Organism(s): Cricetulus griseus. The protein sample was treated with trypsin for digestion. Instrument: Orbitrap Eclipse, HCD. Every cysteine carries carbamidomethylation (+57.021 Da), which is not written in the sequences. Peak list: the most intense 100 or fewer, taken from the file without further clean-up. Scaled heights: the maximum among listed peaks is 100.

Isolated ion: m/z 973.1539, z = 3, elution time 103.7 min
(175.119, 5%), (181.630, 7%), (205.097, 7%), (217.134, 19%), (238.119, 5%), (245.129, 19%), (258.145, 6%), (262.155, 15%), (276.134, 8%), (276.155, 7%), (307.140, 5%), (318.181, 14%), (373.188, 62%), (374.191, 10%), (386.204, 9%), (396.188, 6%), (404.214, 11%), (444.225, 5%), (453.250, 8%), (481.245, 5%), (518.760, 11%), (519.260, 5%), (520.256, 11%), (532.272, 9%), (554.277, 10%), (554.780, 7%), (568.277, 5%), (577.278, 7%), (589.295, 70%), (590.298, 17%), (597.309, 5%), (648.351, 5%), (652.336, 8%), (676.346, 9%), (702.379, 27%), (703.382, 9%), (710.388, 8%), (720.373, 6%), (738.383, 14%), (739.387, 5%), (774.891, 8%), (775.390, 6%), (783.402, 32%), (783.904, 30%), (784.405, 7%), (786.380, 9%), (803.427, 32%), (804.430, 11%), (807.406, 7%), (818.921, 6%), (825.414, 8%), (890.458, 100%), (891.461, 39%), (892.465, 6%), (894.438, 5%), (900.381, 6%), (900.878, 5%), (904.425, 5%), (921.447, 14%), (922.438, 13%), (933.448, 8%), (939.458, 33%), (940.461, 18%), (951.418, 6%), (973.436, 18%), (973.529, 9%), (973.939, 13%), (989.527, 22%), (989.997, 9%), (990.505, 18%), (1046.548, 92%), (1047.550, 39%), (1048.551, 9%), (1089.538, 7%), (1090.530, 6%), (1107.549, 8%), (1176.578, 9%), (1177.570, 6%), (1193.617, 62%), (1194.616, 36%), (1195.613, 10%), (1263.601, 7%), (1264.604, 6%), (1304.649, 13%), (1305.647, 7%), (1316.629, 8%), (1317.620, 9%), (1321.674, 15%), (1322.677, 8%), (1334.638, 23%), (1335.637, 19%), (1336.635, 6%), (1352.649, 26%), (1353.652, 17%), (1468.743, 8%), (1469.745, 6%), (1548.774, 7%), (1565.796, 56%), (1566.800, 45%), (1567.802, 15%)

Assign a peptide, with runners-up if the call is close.
1. FGLYSGLSNPASSAPFQFGVSTLGQQEK | very strong

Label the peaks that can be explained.
y2 +EK 276.16, y3 +Q 404.21, y4 +Q 532.27, y5 +G 589.30, y6 +L 702.38, y7 +T 803.43, y8 +S 890.46, y9 +V 989.53, y10 +G 1046.55, y11 +F 1193.62, y11(2+) 597.31, y12 +Q 1321.67, y13 +F 1468.74, y14 +P 1565.80, y14(2+) 783.40, y15(2+) +A 818.92, y19(2+) 990.00, b2 +FG 205.10, b3 +L 318.18, b4 +Y 481.25, b5 +S 568.28, b7 +GL 738.38, b8 +S 825.41, b9 +N 939.46, b11 +PA 1107.55, b14 +SSA 1352.65, y2-H2O 258.15, y3-H2O 386.20, y12-NH3 1304.65, y12-H2O(2+) 652.34, y14-NH3 1548.77, y14-NH3(2+) 774.89, b7-H2O 720.37, b8-H2O 807.41, b9-H2O 921.45, b9-NH3 922.44, b11-H2O 1089.54, b12-H2O 1176.58, b13-H2O 1263.60, b14-H2O 1334.64, a4 453.25, a7 710.39, int. PF-CO 217.13, int. PF 245.13, int. FQ 276.13, int. PFQ 373.19, int. APFQ 444.23, int. PFQF 520.26, int. PFQFG 577.28, int. PFQFGV 676.35, int. PFQ M+1 374.19, y5 M+1 590.30, y6 M+1 703.38, b7 M+1 739.39, y14-NH3(2+) M+1 775.39, y14(2+) M+1 783.90, y14(2+) M+2 784.41, y7 M+1 804.43, y8 M+1 891.46, y8 M+2 892.47, b9 M+1 940.46, y19(2+) M+1 990.51, y10 M+1 1047.55, y10 M+2 1048.55, y11 M+1 1194.62, y11 M+2 1195.61, b13-H2O M+1 1264.60, y12-NH3 M+1 1305.65, y12 M+1 1322.68, b14-H2O M+1 1335.64, b14-H2O M+2 1336.64, b14 M+1 1353.65, y13 M+1 1469.75, y14 M+1 1566.80, y14 M+2 1567.80

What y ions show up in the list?
y2, y3, y4, y5, y6, y7, y8, y9, y10, y11, y12, y13, y14, y15 and y19.